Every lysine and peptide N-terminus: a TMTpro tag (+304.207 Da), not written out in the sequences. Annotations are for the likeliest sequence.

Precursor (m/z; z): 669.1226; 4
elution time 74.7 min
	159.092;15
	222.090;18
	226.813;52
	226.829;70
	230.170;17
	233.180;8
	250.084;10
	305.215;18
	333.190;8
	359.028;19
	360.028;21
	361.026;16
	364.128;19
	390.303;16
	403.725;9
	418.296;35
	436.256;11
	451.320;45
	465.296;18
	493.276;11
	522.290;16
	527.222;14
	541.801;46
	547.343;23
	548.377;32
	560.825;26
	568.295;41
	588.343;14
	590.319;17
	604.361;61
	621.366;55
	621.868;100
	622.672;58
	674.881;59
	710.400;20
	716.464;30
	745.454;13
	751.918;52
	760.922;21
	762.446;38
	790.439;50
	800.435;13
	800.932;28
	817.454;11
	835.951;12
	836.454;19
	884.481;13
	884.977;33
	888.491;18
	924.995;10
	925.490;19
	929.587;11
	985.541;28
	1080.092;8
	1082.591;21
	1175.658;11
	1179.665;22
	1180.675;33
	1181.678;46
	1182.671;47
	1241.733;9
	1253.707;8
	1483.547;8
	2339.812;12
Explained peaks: 333.190 is y3 | 588.343 is y6 | 817.454 is y9 | 888.491 is y10 | 985.541 is y11 | 493.276 is y11++ | 1082.591 is y12 | 541.801 is y12++ | 560.825 is b7++ | 674.881 is b9++ | 710.400 is b10++ | 760.922 is b11++ | 800.435 is y9-NH3 | 751.918 is b11-H2O++ | 836.454 is b13-NH3++ | 884.481 is b14-H2O++ | 884.977 is b14-NH3++ | 305.215 is intact tag
Interpretation: FRIDGNLVEATAPPAGTAAAIASR
Certainty: 90%
Calculated monoisotopic mass: 2672.4571 Da | Cleavages seen: 10 of 23 | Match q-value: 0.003 | From protein: Type IV pilus biogenesis protein PilB (pilB, Q6MMW4) | Protein positions: 214-237

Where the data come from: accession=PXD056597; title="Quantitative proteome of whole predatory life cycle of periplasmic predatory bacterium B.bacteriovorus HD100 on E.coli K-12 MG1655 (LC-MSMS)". This sample is of Bdellovibrio bacteriovorus HD100 origin. Recorded for this sample: strain: HD100 and K-12 MG1655; material: cell pellet; genotype: wild type; medium: Ca/HEPES buffer. Digestion of the proteins employed trypsin. These spectra were measured on Orbitrap Fusion Lumos.